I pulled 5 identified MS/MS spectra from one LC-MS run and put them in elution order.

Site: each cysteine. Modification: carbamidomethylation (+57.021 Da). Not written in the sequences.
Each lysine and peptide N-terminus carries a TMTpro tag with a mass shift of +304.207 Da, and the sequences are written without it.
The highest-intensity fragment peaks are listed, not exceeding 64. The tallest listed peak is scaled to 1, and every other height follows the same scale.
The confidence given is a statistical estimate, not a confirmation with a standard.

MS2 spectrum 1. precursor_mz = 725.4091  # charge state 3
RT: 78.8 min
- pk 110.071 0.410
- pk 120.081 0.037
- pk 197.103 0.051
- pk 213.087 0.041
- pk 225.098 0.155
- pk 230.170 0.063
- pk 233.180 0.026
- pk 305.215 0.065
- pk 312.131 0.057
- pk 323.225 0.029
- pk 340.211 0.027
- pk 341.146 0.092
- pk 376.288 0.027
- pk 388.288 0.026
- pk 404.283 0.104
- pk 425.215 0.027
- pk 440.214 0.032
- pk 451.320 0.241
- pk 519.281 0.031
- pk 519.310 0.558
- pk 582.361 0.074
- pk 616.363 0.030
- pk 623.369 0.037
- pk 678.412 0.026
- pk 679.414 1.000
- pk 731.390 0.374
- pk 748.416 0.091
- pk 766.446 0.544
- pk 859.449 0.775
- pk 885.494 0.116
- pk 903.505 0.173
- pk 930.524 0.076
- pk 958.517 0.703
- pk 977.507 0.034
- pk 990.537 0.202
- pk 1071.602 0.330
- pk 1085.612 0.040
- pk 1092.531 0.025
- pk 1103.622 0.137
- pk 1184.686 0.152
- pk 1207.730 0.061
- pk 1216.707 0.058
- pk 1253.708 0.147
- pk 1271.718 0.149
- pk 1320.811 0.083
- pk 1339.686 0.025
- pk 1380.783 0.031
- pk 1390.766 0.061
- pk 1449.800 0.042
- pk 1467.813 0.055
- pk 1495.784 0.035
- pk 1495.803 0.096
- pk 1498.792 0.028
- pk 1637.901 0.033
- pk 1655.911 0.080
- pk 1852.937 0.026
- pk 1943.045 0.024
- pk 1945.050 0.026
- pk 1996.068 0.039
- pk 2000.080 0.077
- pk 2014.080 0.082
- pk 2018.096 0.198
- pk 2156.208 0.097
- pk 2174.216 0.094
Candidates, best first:
- VDPDQVILSHSPMK: 0.99
Precursor error: -0.3 ppm | Bond coverage: 13 of 13
Peak assignments:
- pk 110.071 0.410 <immonium H>
- pk 120.081 0.037 <unassigned>
- pk 197.103 0.051 <int SH-CO>
- pk 213.087 0.041 <int DP>
- pk 225.098 0.155 <int SH>
- pk 230.170 0.063 <unassigned>
- pk 233.180 0.026 <unassigned>
- pk 305.215 0.065 <cleaved tag>
- pk 312.131 0.057 <int SHS>
- pk 323.225 0.029 <unassigned>
- pk 340.211 0.027 <y3(2+)>
- pk 341.146 0.092 <int PDQ>
- pk 376.288 0.027 <a1>
- pk 388.288 0.026 <unassigned>
- pk 404.283 0.104 <b1>
- pk 425.215 0.027 <int LSHS>
- pk 440.214 0.032 <int PDQV>
- pk 451.320 0.241 <y1>
- pk 519.281 0.031 <unassigned>
- pk 519.310 0.558 <b2>
- pk 582.361 0.074 <y2>
- pk 616.363 0.030 <b3>
- pk 623.369 0.037 <unassigned>
- pk 678.412 0.026 <unassigned>
- pk 679.414 1.000 <y3>
- pk 731.390 0.374 <b4>
- pk 748.416 0.091 <unassigned>
- pk 766.446 0.544 <y4>
- pk 859.449 0.775 <b5>
- pk 885.494 0.116 <y5-H2O>
- pk 903.505 0.173 <y5>
- pk 930.524 0.076 <a6>
- pk 958.517 0.703 <b6>
- pk 977.507 0.034 <unassigned>
- pk 990.537 0.202 <y6>
- pk 1071.602 0.330 <b7>
- pk 1085.612 0.040 <y7-H2O>
- pk 1092.531 0.025 <unassigned>
- pk 1103.622 0.137 <y7>
- pk 1184.686 0.152 <b8>
- pk 1207.730 0.061 <unassigned>
- pk 1216.707 0.058 <y8>
- pk 1253.708 0.147 <b9-H2O>
- pk 1271.718 0.149 <b9>
- pk 1320.811 0.083 <unassigned>
- pk 1339.686 0.025 <unassigned>
- pk 1380.783 0.031 <unassigned>
- pk 1390.766 0.061 <b10-H2O>
- pk 1449.800 0.042 <unassigned>
- pk 1467.813 0.055 <a11>
- pk 1495.784 0.035 <unassigned>
- pk 1495.803 0.096 <b11>
- pk 1498.792 0.028 <unassigned>
- pk 1637.901 0.033 <y12-H2O>
- pk 1655.911 0.080 <y12>
- pk 1852.937 0.026 <unassigned>
- pk 1943.045 0.024 <unassigned>
- pk 1945.050 0.026 <unassigned>
- pk 1996.068 0.039 <unassigned>
- pk 2000.080 0.077 <unassigned>
- pk 2014.080 0.082 <unassigned>
- pk 2018.096 0.198 <unassigned>
- pk 2156.208 0.097 <unassigned>
- pk 2174.216 0.094 <prec>

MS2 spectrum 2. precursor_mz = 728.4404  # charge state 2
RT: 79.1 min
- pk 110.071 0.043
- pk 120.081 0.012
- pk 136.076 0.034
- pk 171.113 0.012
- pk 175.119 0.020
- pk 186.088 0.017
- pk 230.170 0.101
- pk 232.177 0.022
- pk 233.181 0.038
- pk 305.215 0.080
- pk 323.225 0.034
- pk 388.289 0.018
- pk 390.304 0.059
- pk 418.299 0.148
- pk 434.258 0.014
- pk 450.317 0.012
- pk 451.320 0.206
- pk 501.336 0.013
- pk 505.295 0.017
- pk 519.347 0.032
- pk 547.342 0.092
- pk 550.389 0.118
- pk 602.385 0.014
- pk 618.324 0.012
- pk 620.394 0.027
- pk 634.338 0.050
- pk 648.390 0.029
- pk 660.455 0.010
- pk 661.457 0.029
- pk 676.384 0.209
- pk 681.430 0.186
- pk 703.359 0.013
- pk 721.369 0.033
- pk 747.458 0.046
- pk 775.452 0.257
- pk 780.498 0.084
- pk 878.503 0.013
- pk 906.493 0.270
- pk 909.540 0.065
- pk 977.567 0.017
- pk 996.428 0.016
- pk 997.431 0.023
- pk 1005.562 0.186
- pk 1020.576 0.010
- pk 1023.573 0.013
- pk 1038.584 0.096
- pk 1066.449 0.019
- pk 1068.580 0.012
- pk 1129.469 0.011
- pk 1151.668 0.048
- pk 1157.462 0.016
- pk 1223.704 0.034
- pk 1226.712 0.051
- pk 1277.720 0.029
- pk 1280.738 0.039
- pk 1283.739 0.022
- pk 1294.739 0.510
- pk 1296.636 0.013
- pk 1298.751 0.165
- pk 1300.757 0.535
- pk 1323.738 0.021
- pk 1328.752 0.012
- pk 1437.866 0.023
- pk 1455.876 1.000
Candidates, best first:
- LEEVMVK: 0.99
Precursor error: -0.1 ppm | Bond coverage: 6 of 6
Peak assignments:
- pk 110.071 0.043 <unassigned>
- pk 120.081 0.012 <unassigned>
- pk 136.076 0.034 <unassigned>
- pk 171.113 0.012 <unassigned>
- pk 175.119 0.020 <unassigned>
- pk 186.088 0.017 <unassigned>
- pk 230.170 0.101 <unassigned>
- pk 232.177 0.022 <unassigned>
- pk 233.181 0.038 <unassigned>
- pk 305.215 0.080 <cleaved tag>
- pk 323.225 0.034 <unassigned>
- pk 388.289 0.018 <unassigned>
- pk 390.304 0.059 <a1>
- pk 418.299 0.148 <b1>
- pk 434.258 0.014 <unassigned>
- pk 450.317 0.012 <unassigned>
- pk 451.320 0.206 <y1>
- pk 501.336 0.013 <unassigned>
- pk 505.295 0.017 <unassigned>
- pk 519.347 0.032 <a2>
- pk 547.342 0.092 <b2>
- pk 550.389 0.118 <y2>
- pk 602.385 0.014 <unassigned>
- pk 618.324 0.012 <unassigned>
- pk 620.394 0.027 <unassigned>
- pk 634.338 0.050 <unassigned>
- pk 648.390 0.029 <a3>
- pk 660.455 0.010 <unassigned>
- pk 661.457 0.029 <unassigned>
- pk 676.384 0.209 <b3>
- pk 681.430 0.186 <y3>
- pk 703.359 0.013 <unassigned>
- pk 721.369 0.033 <unassigned>
- pk 747.458 0.046 <a4>
- pk 775.452 0.257 <b4>
- pk 780.498 0.084 <y4>
- pk 878.503 0.013 <a5>
- pk 906.493 0.270 <b5>
- pk 909.540 0.065 <y5>
- pk 977.567 0.017 <a6>
- pk 996.428 0.016 <unassigned>
- pk 997.431 0.023 <unassigned>
- pk 1005.562 0.186 <b6>
- pk 1020.576 0.010 <y6-H2O>
- pk 1023.573 0.013 <unassigned>
- pk 1038.584 0.096 <y6>
- pk 1066.449 0.019 <unassigned>
- pk 1068.580 0.012 <unassigned>
- pk 1129.469 0.011 <unassigned>
- pk 1151.668 0.048 <unassigned>
- pk 1157.462 0.016 <unassigned>
- pk 1223.704 0.034 <unassigned>
- pk 1226.712 0.051 <unassigned>
- pk 1277.720 0.029 <unassigned>
- pk 1280.738 0.039 <unassigned>
- pk 1283.739 0.022 <unassigned>
- pk 1294.739 0.510 <unassigned>
- pk 1296.636 0.013 <unassigned>
- pk 1298.751 0.165 <unassigned>
- pk 1300.757 0.535 <unassigned>
- pk 1323.738 0.021 <unassigned>
- pk 1328.752 0.012 <unassigned>
- pk 1437.866 0.023 <unassigned>
- pk 1455.876 1.000 <prec>

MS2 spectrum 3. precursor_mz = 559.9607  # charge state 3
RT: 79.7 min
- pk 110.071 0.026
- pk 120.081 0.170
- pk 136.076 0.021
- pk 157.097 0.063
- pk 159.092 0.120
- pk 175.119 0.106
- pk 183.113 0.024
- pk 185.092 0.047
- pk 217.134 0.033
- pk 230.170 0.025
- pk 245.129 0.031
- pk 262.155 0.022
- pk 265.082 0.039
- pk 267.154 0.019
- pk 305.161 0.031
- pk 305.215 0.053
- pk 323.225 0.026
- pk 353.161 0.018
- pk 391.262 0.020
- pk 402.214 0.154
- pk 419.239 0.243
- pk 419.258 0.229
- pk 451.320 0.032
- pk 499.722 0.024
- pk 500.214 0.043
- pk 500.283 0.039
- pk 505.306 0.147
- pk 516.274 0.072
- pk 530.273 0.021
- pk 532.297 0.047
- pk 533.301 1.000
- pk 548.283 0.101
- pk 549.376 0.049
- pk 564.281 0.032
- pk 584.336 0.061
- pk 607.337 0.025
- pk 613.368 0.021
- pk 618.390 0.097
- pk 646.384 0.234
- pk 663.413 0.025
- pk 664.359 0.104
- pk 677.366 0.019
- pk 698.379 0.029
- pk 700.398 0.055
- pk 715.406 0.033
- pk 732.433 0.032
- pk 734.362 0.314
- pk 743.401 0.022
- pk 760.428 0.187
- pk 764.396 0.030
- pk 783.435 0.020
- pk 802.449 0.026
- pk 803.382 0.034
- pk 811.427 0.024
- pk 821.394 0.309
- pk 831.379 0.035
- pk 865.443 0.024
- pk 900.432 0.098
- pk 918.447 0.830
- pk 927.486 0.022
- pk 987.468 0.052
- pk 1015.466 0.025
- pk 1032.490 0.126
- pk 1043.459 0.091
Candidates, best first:
- NNLNPSWEPFR: 0.99
Precursor error: +0.4 ppm | Bond coverage: 9 of 10
Peak assignments:
- pk 110.071 0.026 <unassigned>
- pk 120.081 0.170 <immonium F>
- pk 136.076 0.021 <unassigned>
- pk 157.097 0.063 <int PS-CO>
- pk 159.092 0.120 <immonium W>
- pk 175.119 0.106 <y1>
- pk 183.113 0.024 <unassigned>
- pk 185.092 0.047 <int PS>
- pk 217.134 0.033 <int PF-CO>
- pk 230.170 0.025 <unassigned>
- pk 245.129 0.031 <int PF>
- pk 262.155 0.022 <unassigned>
- pk 265.082 0.039 <unassigned>
- pk 267.154 0.019 <unassigned>
- pk 305.161 0.031 <y2-NH3>
- pk 305.215 0.053 <cleaved tag>
- pk 323.225 0.026 <unassigned>
- pk 353.161 0.018 <unassigned>
- pk 391.262 0.020 <a1>
- pk 402.214 0.154 <y3-NH3>
- pk 419.239 0.243 <y3>
- pk 419.258 0.229 <b1>
- pk 451.320 0.032 <unassigned>
- pk 499.722 0.024 <unassigned>
- pk 500.214 0.043 <int PSWE>
- pk 500.283 0.039 <unassigned>
- pk 505.306 0.147 <a2>
- pk 516.274 0.072 <b2-NH3>
- pk 530.273 0.021 <y4-H2O>
- pk 532.297 0.047 <unassigned>
- pk 533.301 1.000 <b2>
- pk 548.283 0.101 <y4>
- pk 549.376 0.049 <unassigned>
- pk 564.281 0.032 <y9-H2O(2+)>
- pk 584.336 0.061 <unassigned>
- pk 607.337 0.025 <unassigned>
- pk 613.368 0.021 <unassigned>
- pk 618.390 0.097 <a3>
- pk 646.384 0.234 <b3>
- pk 663.413 0.025 <unassigned>
- pk 664.359 0.104 <unassigned>
- pk 677.366 0.019 <unassigned>
- pk 698.379 0.029 <unassigned>
- pk 700.398 0.055 <unassigned>
- pk 715.406 0.033 <unassigned>
- pk 732.433 0.032 <a4>
- pk 734.362 0.314 <y5>
- pk 743.401 0.022 <b4-NH3>
- pk 760.428 0.187 <b4>
- pk 764.396 0.030 <unassigned>
- pk 783.435 0.020 <unassigned>
- pk 802.449 0.026 <unassigned>
- pk 803.382 0.034 <y6-H2O>
- pk 811.427 0.024 <unassigned>
- pk 821.394 0.309 <y6>
- pk 831.379 0.035 <unassigned>
- pk 865.443 0.024 <unassigned>
- pk 900.432 0.098 <y7-H2O>
- pk 918.447 0.830 <y7>
- pk 927.486 0.022 <b6-NH3>
- pk 987.468 0.052 <unassigned>
- pk 1015.466 0.025 <y8-NH3>
- pk 1032.490 0.126 <y8>
- pk 1043.459 0.091 <unassigned>

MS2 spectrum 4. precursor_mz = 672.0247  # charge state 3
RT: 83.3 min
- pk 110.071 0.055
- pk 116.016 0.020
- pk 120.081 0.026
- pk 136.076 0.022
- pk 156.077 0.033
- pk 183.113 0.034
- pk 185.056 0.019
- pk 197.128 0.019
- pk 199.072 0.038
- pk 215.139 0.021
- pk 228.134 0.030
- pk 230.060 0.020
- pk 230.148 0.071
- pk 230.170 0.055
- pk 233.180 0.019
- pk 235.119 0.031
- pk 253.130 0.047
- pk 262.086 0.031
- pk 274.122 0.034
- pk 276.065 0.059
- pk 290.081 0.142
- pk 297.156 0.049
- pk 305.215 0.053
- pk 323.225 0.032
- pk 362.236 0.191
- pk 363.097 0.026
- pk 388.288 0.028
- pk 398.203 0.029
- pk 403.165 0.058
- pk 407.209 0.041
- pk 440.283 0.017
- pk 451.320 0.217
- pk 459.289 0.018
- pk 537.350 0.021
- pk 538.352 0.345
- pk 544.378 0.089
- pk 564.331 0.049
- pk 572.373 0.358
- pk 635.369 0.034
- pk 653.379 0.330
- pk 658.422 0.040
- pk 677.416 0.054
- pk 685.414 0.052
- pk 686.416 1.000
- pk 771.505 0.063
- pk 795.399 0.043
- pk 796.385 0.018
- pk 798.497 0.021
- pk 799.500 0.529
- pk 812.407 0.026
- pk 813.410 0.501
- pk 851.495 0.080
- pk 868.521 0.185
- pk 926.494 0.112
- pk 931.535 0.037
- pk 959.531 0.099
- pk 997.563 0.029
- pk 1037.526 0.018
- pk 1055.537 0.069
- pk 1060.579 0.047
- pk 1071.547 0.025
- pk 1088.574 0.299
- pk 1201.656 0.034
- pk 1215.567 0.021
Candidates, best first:
- GPLNLCEICDSK: 0.99
Precursor error: +0.1 ppm | Bond coverage: 11 of 11
Peak assignments:
- pk 110.071 0.055 <unassigned>
- pk 116.016 0.020 <unassigned>
- pk 120.081 0.026 <unassigned>
- pk 136.076 0.022 <unassigned>
- pk 156.077 0.033 <unassigned>
- pk 183.113 0.034 <unassigned>
- pk 185.056 0.019 <unassigned>
- pk 197.128 0.019 <unassigned>
- pk 199.072 0.038 <unassigned>
- pk 215.139 0.021 <unassigned>
- pk 228.134 0.030 <int LN>
- pk 230.060 0.020 <unassigned>
- pk 230.148 0.071 <unassigned>
- pk 230.170 0.055 <unassigned>
- pk 233.180 0.019 <unassigned>
- pk 235.119 0.031 <unassigned>
- pk 253.130 0.047 <unassigned>
- pk 262.086 0.031 <int CE-CO>
- pk 274.122 0.034 <int LC>
- pk 276.065 0.059 <int CD>
- pk 290.081 0.142 <int CE>
- pk 297.156 0.049 <unassigned>
- pk 305.215 0.053 <cleaved tag>
- pk 323.225 0.032 <unassigned>
- pk 362.236 0.191 <b1>
- pk 363.097 0.026 <int CDS>
- pk 388.288 0.028 <unassigned>
- pk 398.203 0.029 <y4-H2O(2+)>
- pk 403.165 0.058 <int LCE>
- pk 407.209 0.041 <y4(2+)>
- pk 440.283 0.017 <unassigned>
- pk 451.320 0.217 <y1>
- pk 459.289 0.018 <b2>
- pk 537.350 0.021 <unassigned>
- pk 538.352 0.345 <y2>
- pk 544.378 0.089 <a3>
- pk 564.331 0.049 <unassigned>
- pk 572.373 0.358 <b3>
- pk 635.369 0.034 <y3-H2O>
- pk 653.379 0.330 <y3>
- pk 658.422 0.040 <a4>
- pk 677.416 0.054 <unassigned>
- pk 685.414 0.052 <unassigned>
- pk 686.416 1.000 <b4>
- pk 771.505 0.063 <a5>
- pk 795.399 0.043 <y4-H2O>
- pk 796.385 0.018 <y4-NH3>
- pk 798.497 0.021 <unassigned>
- pk 799.500 0.529 <b5>
- pk 812.407 0.026 <unassigned>
- pk 813.410 0.501 <y4>
- pk 851.495 0.080 <unassigned>
- pk 868.521 0.185 <unassigned>
- pk 926.494 0.112 <y5>
- pk 931.535 0.037 <a6>
- pk 959.531 0.099 <b6>
- pk 997.563 0.029 <unassigned>
- pk 1037.526 0.018 <y6-H2O>
- pk 1055.537 0.069 <y6>
- pk 1060.579 0.047 <a7>
- pk 1071.547 0.025 <b7-NH3>
- pk 1088.574 0.299 <b7>
- pk 1201.656 0.034 <b8>
- pk 1215.567 0.021 <y7>

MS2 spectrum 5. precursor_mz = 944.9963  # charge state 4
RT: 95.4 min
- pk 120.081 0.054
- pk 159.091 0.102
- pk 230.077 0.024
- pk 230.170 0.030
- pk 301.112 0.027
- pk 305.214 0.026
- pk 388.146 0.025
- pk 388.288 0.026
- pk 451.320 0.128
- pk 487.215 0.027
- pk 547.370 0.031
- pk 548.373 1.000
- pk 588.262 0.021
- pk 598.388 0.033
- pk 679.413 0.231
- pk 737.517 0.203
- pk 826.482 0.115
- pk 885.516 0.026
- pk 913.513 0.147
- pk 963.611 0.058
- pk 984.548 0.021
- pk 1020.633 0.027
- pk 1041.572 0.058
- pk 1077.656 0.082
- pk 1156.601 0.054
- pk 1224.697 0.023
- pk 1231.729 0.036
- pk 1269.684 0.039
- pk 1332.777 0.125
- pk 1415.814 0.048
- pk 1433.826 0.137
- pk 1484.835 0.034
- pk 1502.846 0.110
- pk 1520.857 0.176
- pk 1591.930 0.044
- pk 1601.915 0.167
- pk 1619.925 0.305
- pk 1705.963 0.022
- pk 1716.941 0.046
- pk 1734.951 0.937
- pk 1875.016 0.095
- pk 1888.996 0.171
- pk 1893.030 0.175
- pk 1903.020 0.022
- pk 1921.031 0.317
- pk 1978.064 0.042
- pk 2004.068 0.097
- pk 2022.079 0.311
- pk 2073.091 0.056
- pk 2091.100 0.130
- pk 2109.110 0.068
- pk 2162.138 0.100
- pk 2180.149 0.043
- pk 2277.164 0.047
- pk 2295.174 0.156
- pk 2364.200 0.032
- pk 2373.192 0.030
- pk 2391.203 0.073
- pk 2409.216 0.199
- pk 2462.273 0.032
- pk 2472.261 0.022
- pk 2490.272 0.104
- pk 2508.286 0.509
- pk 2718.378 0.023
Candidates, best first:
- KPEGGPGTTSVDWTSADNVLDGASFMPK: 0.99
Precursor error: +0.3 ppm | Bond coverage: 25 of 27
Peak assignments:
- pk 120.081 0.054 <immonium F>
- pk 159.091 0.102 <immonium W>
- pk 230.077 0.024 <int DN>
- pk 230.170 0.030 <unassigned>
- pk 301.112 0.027 <int ADN>
- pk 305.214 0.026 <cleaved tag>
- pk 388.146 0.025 <int SADN>
- pk 388.288 0.026 <unassigned>
- pk 451.320 0.128 <y1>
- pk 487.215 0.027 <unassigned>
- pk 547.370 0.031 <unassigned>
- pk 548.373 1.000 <y2>
- pk 588.262 0.021 <unassigned>
- pk 598.388 0.033 <unassigned>
- pk 679.413 0.231 <y3>
- pk 737.517 0.203 <b1>
- pk 826.482 0.115 <y4>
- pk 885.516 0.026 <unassigned>
- pk 913.513 0.147 <y5>
- pk 963.611 0.058 <b3>
- pk 984.548 0.021 <y6>
- pk 1020.633 0.027 <b4>
- pk 1041.572 0.058 <y7>
- pk 1077.656 0.082 <b5>
- pk 1156.601 0.054 <y8>
- pk 1224.697 0.023 <unassigned>
- pk 1231.729 0.036 <b7>
- pk 1269.684 0.039 <y9>
- pk 1332.777 0.125 <b8>
- pk 1415.814 0.048 <b9-H2O>
- pk 1433.826 0.137 <b9>
- pk 1484.835 0.034 <unassigned>
- pk 1502.846 0.110 <b10-H2O>
- pk 1520.857 0.176 <b10>
- pk 1591.930 0.044 <a11>
- pk 1601.915 0.167 <b11-H2O>
- pk 1619.925 0.305 <b11>
- pk 1705.963 0.022 <unassigned>
- pk 1716.941 0.046 <b12-H2O>
- pk 1734.951 0.937 <b12>
- pk 1875.016 0.095 <unassigned>
- pk 1888.996 0.171 <prec(2+)>
- pk 1893.030 0.175 <a13>
- pk 1903.020 0.022 <b13-H2O>
- pk 1921.031 0.317 <b13>
- pk 1978.064 0.042 <unassigned>
- pk 2004.068 0.097 <b14-H2O>
- pk 2022.079 0.311 <b14>
- pk 2073.091 0.056 <unassigned>
- pk 2091.100 0.130 <b15-H2O>
- pk 2109.110 0.068 <b15>
- pk 2162.138 0.100 <b16-H2O>
- pk 2180.149 0.043 <b16>
- pk 2277.164 0.047 <b17-H2O>
- pk 2295.174 0.156 <b17>
- pk 2364.200 0.032 <unassigned>
- pk 2373.192 0.030 <unassigned>
- pk 2391.203 0.073 <b18-H2O>
- pk 2409.216 0.199 <b18>
- pk 2462.273 0.032 <unassigned>
- pk 2472.261 0.022 <unassigned>
- pk 2490.272 0.104 <b19-H2O>
- pk 2508.286 0.509 <b19>
- pk 2718.378 0.023 <b21-H2O>

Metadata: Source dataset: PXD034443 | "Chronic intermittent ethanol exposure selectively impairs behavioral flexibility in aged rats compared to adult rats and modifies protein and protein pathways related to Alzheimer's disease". organism=Rattus norvegicus. The sample: material: hippocampus; time: young adult (8 weeks old at start); tmt mix: ethanol gavage and water gavage rats; fraction: 4. For digestion, trypsin was used. Data acquired on Q Exactive HF.